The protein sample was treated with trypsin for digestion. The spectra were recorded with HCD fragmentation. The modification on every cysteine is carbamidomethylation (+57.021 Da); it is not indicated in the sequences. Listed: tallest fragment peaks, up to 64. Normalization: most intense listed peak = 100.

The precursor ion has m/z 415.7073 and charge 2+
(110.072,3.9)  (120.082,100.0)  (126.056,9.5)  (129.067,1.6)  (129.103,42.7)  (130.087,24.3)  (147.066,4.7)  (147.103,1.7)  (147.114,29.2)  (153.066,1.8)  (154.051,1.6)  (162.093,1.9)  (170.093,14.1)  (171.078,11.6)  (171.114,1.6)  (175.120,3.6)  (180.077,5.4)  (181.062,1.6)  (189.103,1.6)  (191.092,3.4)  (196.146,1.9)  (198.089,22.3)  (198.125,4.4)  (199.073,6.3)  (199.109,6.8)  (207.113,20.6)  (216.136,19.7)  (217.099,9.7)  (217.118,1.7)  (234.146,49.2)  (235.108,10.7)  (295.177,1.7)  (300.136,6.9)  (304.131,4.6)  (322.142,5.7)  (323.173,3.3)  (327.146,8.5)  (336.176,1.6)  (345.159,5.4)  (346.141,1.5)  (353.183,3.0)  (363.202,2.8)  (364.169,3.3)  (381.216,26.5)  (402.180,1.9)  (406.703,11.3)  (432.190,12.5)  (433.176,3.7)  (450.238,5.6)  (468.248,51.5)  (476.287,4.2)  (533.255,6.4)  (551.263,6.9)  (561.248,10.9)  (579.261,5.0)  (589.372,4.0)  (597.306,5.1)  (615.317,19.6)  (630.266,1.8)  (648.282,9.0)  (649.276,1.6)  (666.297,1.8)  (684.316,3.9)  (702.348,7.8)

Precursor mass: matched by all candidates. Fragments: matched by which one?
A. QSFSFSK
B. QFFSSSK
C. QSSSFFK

Chosen: A (QSFSFSK). b and y ions that find a matching peak: 6 for A, 3 for B and 3 for C.

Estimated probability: 0.99
Peaks accounted for:
ion	m/z
y1 +K	147.114
y2 +S	234.146
y3 +F	381.216
y4 +S	468.248
y5 +F	615.317
y6 +S	702.348
y1-H2O	129.103
y1-NH3	130.087
y2-H2O	216.136
y2-NH3	217.118
y3-H2O	363.202
y4-H2O	450.238
y5-H2O	597.306
b2-H2O	198.089
b2-NH3	199.073
b3-H2O	345.159
b3-NH3	346.141
b4-H2O	432.190
b4-NH3	433.176
b5-H2O	579.261
b6-H2O	666.297
prec-H2O²⁺	406.703
SF-CO internal	207.113
SF-H2O internal	217.099
SF internal	235.108
SFS-H2O internal	304.131
SFS internal	322.142
immonium F	120.082